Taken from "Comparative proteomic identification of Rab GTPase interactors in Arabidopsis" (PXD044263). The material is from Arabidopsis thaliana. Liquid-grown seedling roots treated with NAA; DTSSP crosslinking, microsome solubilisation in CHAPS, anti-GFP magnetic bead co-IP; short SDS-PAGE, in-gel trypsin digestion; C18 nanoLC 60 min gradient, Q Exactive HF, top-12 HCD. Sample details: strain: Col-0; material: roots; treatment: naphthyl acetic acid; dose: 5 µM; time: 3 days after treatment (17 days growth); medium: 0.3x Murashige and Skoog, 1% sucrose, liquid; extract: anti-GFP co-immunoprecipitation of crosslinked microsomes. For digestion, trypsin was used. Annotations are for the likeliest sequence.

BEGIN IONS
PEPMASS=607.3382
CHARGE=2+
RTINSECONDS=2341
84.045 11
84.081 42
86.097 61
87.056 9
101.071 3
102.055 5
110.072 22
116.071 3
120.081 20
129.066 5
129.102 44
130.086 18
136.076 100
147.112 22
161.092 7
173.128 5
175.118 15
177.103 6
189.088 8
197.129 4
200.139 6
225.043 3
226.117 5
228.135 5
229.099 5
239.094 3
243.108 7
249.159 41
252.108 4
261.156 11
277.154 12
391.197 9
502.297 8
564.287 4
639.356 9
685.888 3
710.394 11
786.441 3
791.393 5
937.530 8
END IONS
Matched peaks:
* 147.112 = y1+
* 502.297 = y4+
* 639.356 = y5+
* 710.394 = y6+
* 277.154 = b2+
* 391.197 = b3+
* 129.102 = y1-H2O+
* 130.086 = y1-NH3+
* 249.159 = a2+
* 200.139 = internal LN-CO
* 228.135 = internal LN
* 243.108 = internal NQ
* 252.108 = internal HN
* 84.045 = immonium Q-NH3
* 84.081 = immonium K-NH3
* 86.097 = immonium L/I
* 87.056 = immonium N
* 101.071 = immonium Q
* 110.072 = immonium H
* 136.076 = immonium Y
Proposed peptide: YLNLAHNQLK
Assignment confidence: very high, 99%
Could also be: none in contention
Modifications: none | Elemental formula: C55H88N16O15 | Monoisotopic mass: 1212.6615 Da | Precursor error: +0.3 ppm | Intensity explained: 78% | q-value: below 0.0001 | Observed mass: 1212.662 Da | Order taken from the database: Y1-L2, N7-L9